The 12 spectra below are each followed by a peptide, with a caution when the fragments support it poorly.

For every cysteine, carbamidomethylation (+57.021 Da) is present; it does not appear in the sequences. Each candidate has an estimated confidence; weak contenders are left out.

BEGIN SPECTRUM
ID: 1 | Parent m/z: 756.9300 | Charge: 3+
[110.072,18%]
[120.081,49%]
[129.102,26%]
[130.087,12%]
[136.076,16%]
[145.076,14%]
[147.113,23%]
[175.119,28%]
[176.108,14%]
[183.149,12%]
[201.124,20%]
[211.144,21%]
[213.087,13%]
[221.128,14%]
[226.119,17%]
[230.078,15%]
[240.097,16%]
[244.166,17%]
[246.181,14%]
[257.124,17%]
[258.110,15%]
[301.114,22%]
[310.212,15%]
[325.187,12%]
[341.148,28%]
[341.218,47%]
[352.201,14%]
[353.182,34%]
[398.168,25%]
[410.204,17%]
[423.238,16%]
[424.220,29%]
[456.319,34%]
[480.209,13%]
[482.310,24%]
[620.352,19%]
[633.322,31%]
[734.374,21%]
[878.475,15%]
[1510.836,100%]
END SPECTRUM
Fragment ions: no ion series assigned
ID: unknown

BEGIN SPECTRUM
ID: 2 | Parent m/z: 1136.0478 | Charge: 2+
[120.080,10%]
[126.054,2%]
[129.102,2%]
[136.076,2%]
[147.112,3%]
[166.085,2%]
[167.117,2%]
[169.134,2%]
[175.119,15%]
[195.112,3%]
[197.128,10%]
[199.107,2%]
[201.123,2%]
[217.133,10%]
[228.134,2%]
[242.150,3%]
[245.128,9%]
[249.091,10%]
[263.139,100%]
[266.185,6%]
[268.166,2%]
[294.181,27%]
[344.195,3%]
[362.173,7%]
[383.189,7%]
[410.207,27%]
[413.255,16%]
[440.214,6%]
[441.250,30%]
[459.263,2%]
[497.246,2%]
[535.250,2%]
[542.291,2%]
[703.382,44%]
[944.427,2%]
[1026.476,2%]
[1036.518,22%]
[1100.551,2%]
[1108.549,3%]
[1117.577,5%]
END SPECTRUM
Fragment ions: no ion series assigned
ID: unidentified

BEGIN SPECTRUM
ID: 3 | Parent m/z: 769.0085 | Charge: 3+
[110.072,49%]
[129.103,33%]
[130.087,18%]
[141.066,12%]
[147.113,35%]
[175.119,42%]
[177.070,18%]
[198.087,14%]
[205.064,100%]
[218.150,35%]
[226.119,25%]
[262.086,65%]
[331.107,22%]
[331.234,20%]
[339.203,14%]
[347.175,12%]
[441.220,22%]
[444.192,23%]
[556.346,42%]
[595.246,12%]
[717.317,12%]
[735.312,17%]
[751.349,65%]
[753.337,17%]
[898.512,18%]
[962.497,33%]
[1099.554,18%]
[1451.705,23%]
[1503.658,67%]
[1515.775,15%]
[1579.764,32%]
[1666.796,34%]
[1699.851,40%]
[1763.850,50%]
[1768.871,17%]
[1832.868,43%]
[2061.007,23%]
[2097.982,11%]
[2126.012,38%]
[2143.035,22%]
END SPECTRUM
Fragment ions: no ion series assigned
ID: unknown

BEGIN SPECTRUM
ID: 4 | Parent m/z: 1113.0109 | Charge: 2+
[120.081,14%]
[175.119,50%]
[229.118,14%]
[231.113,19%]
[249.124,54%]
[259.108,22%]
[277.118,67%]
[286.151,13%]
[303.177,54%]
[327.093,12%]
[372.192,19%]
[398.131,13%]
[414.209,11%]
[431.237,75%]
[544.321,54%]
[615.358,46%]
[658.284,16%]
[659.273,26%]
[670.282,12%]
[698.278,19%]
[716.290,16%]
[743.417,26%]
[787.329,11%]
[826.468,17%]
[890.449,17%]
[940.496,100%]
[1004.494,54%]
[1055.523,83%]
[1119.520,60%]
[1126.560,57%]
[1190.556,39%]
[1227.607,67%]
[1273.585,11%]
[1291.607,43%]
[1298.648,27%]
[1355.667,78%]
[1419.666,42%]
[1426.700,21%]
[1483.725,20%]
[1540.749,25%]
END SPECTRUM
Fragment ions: no ion series assigned
ID: none found

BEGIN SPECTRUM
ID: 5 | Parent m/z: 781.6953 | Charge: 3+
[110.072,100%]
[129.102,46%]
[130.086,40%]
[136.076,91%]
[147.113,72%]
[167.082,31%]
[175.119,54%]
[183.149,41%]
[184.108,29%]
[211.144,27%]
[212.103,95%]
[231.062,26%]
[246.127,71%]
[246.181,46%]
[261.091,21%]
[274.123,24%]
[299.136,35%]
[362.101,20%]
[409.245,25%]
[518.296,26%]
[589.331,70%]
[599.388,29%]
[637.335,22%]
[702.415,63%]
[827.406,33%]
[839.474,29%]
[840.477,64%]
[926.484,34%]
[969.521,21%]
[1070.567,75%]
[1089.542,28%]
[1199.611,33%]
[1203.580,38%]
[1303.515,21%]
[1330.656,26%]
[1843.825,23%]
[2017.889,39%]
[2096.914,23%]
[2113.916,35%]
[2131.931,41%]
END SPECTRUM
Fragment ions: no ion series assigned
ID: not identified

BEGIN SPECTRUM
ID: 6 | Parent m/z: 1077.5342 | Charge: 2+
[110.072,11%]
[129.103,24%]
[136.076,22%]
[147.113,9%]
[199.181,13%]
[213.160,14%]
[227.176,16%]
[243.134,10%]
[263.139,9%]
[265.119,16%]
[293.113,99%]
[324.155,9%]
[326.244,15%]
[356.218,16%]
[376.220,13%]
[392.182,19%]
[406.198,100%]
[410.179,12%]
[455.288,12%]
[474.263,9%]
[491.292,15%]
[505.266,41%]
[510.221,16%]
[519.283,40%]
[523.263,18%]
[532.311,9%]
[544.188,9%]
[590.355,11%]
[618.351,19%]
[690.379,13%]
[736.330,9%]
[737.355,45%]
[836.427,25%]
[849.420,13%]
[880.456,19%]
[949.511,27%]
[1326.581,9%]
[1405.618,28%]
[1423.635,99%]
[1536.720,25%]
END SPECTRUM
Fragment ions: no ion series assigned
ID: unknown

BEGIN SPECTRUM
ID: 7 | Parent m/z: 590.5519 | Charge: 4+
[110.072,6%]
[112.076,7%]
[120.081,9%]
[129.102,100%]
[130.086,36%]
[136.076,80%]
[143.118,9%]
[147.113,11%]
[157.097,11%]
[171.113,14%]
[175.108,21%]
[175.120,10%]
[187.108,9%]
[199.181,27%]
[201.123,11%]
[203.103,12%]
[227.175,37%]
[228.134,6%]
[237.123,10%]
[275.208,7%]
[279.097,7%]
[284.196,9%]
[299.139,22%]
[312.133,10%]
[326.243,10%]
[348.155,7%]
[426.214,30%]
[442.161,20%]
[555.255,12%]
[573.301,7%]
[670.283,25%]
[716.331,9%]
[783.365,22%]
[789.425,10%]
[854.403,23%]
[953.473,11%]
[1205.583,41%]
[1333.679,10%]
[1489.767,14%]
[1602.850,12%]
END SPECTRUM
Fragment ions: no ion series assigned
ID: unknown

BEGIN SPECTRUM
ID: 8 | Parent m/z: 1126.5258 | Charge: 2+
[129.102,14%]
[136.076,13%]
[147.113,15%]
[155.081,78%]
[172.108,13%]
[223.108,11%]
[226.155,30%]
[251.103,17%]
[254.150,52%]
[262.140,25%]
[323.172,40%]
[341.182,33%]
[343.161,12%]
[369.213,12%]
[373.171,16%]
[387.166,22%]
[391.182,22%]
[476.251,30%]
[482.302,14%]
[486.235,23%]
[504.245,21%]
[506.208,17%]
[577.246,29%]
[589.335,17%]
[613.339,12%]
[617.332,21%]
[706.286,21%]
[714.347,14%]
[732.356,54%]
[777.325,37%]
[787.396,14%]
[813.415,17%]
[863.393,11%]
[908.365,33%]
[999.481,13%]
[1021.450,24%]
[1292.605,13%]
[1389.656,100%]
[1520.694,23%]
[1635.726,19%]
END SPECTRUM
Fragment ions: no ion series assigned
ID: unassigned

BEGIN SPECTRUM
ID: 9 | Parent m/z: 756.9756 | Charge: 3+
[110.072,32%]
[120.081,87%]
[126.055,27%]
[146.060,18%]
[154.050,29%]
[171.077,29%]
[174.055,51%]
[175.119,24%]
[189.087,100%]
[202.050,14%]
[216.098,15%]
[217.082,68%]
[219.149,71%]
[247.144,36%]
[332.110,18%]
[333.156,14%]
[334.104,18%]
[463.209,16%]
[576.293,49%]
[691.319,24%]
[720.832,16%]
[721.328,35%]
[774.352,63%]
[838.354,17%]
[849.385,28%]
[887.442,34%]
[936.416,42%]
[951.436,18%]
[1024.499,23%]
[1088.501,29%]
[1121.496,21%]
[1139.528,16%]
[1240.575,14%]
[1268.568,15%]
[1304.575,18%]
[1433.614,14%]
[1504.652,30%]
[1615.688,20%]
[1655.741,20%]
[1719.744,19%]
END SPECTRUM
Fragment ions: no ion series assigned
ID: no reliable match

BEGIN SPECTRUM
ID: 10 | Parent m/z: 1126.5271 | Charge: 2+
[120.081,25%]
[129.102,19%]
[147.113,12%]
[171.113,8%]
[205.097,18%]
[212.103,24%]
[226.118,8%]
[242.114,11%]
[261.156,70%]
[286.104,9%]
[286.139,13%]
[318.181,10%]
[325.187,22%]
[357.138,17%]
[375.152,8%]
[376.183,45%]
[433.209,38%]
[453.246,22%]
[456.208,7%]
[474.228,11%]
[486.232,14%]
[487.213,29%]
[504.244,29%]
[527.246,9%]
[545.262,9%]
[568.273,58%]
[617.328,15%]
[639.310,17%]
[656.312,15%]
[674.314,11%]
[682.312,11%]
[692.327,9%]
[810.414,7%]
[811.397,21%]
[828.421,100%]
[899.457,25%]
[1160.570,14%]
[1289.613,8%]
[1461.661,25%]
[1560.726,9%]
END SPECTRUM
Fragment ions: 147.113 -> y1; 261.156 -> y2; 205.097 -> b2; 318.181 -> b3; 433.209 -> b4; 692.327 -> b7; 129.102 -> y1-H2O; 486.232 -> y4-NH3; 810.414 -> y7-NH3; 674.314 -> b7-H2O; 286.139 -> internal-GLD; 325.187 -> internal-PNI; 375.152 -> internal-DSTA; 453.246 -> internal-PNIQ; 120.081 -> Imm-F
ID: FGLDSTAVGDEGGFAPNIQNNK isolated at M+1 [80%]

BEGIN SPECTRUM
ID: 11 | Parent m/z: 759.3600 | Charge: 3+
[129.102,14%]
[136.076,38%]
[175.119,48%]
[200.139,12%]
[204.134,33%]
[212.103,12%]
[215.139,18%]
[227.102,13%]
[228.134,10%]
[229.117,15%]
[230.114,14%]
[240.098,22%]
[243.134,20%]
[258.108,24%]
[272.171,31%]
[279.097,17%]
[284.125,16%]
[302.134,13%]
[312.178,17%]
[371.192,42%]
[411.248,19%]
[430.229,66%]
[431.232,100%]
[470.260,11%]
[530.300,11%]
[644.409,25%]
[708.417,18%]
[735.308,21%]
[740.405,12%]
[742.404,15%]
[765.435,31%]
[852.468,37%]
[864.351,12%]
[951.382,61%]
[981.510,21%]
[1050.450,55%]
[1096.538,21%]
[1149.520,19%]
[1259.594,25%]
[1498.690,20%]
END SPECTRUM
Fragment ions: no ion series assigned
ID: unknown

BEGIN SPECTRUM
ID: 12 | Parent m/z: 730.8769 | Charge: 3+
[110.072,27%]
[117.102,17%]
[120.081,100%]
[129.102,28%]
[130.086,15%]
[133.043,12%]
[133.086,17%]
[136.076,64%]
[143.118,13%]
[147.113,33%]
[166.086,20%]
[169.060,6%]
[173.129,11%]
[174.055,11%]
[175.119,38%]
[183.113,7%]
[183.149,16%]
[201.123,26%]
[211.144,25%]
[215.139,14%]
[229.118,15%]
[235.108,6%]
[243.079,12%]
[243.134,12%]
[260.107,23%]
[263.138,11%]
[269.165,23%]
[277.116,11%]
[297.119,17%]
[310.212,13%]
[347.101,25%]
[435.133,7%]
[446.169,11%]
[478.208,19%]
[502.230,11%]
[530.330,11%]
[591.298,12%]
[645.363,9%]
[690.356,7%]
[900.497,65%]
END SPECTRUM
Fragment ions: no ion series assigned
ID: unknown

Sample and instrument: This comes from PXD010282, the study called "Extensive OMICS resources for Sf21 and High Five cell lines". Organisms in this study: Spodoptera frugiperda and Trichoplusia ni. The digestion used trypsin. Note that fragments of known charge are reported as if singly charged.